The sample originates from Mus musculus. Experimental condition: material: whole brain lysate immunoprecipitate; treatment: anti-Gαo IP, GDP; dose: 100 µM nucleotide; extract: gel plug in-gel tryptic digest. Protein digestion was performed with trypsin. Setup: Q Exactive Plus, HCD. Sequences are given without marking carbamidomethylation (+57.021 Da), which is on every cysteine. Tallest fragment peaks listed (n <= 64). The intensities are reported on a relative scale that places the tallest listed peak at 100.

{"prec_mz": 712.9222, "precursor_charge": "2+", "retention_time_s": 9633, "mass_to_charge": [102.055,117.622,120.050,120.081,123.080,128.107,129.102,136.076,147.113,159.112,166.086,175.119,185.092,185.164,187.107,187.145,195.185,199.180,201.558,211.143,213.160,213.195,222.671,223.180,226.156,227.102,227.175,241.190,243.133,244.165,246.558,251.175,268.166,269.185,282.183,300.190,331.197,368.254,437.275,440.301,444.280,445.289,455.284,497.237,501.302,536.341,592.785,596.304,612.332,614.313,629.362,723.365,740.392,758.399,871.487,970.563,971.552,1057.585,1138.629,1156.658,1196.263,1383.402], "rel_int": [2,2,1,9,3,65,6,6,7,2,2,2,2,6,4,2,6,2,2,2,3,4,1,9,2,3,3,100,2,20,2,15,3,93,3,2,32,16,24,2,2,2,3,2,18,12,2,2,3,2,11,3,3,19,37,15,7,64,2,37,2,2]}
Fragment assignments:
* 147.113 = y1 +K
* 244.165 = y2 +P
* 331.197 = y3 +S
* 444.280 = y4 +L
* 501.302 = y5 +G
* 629.362 = y6 +Q
* 758.399 = y7 +E
* 871.487 = y8 +L
* 970.563 = y9 +V
* 1057.585 = y10 +S
* 1156.658 = y11 +V
* 269.185 = b2 +[+42.0106]-LL
* 368.254 = b3 +V
* 455.284 = b4 +S
* 129.102 = y1-H2O
* 226.156 = y2-H2O
* 612.332 = y6-NH3
* 740.392 = y7-H2O
* 251.175 = b2-H2O
* 437.275 = b4-H2O
* 536.341 = b5-H2O
* 128.107 = a1
* 241.190 = a2
* 159.112 = int(VS-CO)
* 185.092 = int(SP)
* 185.164 = int(LV-CO)
* 187.107 = int(VS)
* 213.160 = int(LV)
* 243.133 = int(LE)
* 282.183 = int(LVS-H2O)
* 300.190 = int(LVS)
* 102.055 = imm(E)
Best match: [+42.0106]-LLVSVLEQGLSPK
Confidence: more likely than not, 70%
Competing matches: none
Neutral mass: 1423.830 Da